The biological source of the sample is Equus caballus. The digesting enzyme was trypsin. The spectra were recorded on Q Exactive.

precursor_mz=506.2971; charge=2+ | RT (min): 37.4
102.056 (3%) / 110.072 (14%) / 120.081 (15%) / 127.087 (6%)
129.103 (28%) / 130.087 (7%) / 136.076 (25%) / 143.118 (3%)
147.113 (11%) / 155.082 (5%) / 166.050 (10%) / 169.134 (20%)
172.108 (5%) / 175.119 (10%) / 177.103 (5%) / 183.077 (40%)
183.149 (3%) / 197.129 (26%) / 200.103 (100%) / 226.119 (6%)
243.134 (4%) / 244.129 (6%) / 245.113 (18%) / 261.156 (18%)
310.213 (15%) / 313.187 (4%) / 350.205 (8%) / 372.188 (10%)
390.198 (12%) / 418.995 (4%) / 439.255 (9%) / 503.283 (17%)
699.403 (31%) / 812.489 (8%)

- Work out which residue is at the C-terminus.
  K (lysine).

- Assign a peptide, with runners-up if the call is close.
  AQLPVIENK
How sure: confident, 99%
Alternatives: -

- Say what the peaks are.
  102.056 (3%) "imm(E)" / 110.072 (14%) "?" / 120.081 (15%) "?" / 127.087 (6%) "?"
129.103 (28%) "y1-H2O" / 130.087 (7%) "y1-NH3" / 136.076 (25%) "?" / 143.118 (3%) "?"
147.113 (11%) "y1" / 155.082 (5%) "?" / 166.050 (10%) "?" / 169.134 (20%) "int(PV-CO)"
172.108 (5%) "a2" / 175.119 (10%) "?" / 177.103 (5%) "?" / 183.077 (40%) "b2-NH3"
183.149 (3%) "?" / 197.129 (26%) "int(PV)" / 200.103 (100%) "b2" / 226.119 (6%) "?"
243.134 (4%) "int(IE)" / 244.129 (6%) "y2-NH3" / 245.113 (18%) "?" / 261.156 (18%) "y2"
310.213 (15%) "int(LPV)" / 313.187 (4%) "b3" / 350.205 (8%) "y6++" / 372.188 (10%) "y3-H2O"
390.198 (12%) "y3" / 418.995 (4%) "?" / 439.255 (9%) "int(PVIE)" / 503.283 (17%) "y4"
699.403 (31%) "y6" / 812.489 (8%) "y7"

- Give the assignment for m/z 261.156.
  That's y2 at m/z 261.156, in other words the last 2 residues (NK), charge 1+.

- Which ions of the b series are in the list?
  b2 and b3.

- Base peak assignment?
  Ion b2 is the peak at m/z 200.103: the first 2 residues (AQ), charge 1+.

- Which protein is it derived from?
  Plasminogen (PLG, P80010), residues 247 to 255.